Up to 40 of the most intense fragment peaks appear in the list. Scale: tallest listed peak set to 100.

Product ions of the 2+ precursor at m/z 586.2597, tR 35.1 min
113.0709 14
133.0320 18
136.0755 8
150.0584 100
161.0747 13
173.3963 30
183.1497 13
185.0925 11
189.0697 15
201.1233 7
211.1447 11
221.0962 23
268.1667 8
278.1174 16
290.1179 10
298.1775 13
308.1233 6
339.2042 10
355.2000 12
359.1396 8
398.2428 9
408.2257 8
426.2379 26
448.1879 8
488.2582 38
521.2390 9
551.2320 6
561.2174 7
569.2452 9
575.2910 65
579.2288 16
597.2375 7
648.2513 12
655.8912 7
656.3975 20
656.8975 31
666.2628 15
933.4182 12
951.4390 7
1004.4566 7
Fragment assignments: 150.06 (y1+ +M); 221.10 (y2+ +A); 278.12 (y3+ +G); 488.26 (y5+ +PI); 575.29 (y6+ +S); 189.07 (b2+ +GM); 290.12 (b3+ +T); 597.24 (b6+ +SGY); 951.44 (b10+); 359.14 (b4-H2O+); 579.23 (b6-H2O+); 666.26 (b7-H2O+); 933.42 (b10-H2O+); 1004.46 (b11-H2O+); 161.07 (a2+); 183.15 (int(PI-CO)); 185.09 (int(SP)); 211.14 (int(PI)); 268.17 (int(PIG)); 298.18 (int(SPI)); 308.12 (int(SGY)); 339.20 (int(PIGA)); 355.20 (int(SPIG)); 136.08 (imm. Y)
Shortlist:
1) GMTSGYSPIGAM, near certain, 99%
Molecular formula: C49H78N12O17S2
Calculated monoisotopic mass: 1170.5049 Da
Intensity explained: 67%
Neutral mass: 1170.505 Da
Cleavage: one end was not made by the enzyme
Order not shown by the fragments: G1-M2, S4-Y6, P8-I9

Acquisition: The sample comes from Ferrimicrobium acidiphilum DSM 19497. Conditions of this sample: run type: fraction series; strain: DSM 19497; material: cells; fraction: basic reverse phase fraction 08. Enzymatic digestion was performed using trypsin. Acquired on Orbitrap Fusion with HCD.